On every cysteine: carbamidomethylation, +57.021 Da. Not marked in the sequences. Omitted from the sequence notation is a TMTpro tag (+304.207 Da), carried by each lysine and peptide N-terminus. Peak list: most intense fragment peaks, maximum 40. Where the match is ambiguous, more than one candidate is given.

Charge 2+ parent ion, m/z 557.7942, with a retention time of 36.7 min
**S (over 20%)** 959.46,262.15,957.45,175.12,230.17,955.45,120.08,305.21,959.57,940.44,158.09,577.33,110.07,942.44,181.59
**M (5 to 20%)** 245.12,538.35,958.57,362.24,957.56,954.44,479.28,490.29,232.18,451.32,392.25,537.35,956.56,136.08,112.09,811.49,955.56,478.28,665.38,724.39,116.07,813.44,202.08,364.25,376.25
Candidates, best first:
  ANSFESR (near certain, 99%)
Molecular formula: C41[13C]7H76N12[15N]2O16
Calculated mass: 1113.5739 Da
Intensity explained: 34%
Bond coverage: 6 of 6
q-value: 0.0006
Source protein: Rapamycin-insensitive companion of mTOR (Rictor, Q6QI06)
Location: 1367-1373
Species: Mus musculus
Order not fixed by the main ion series: none
Labelled peaks: immonium R-NH3 at 112.09; immonium F at 120.08; y1-NH3 at 158.09; y1 at 175.12; y2-NH3 at 245.12; y2 at 262.15; intact tag at 305.21; b1 at 376.25; b2 at 490.29; b3 at 577.33; b4 at 724.39

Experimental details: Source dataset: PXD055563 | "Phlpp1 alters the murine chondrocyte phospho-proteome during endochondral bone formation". Organism(s): Mus musculus. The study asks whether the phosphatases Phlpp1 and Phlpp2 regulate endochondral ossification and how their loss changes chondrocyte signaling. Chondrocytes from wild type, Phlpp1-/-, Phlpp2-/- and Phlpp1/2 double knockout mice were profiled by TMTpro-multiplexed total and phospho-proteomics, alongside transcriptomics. Recorded for this sample: material: chondrocytes; extract: total protein (unenriched); fraction: 08. enzyme=trypsin. The data come from Orbitrap Fusion Lumos.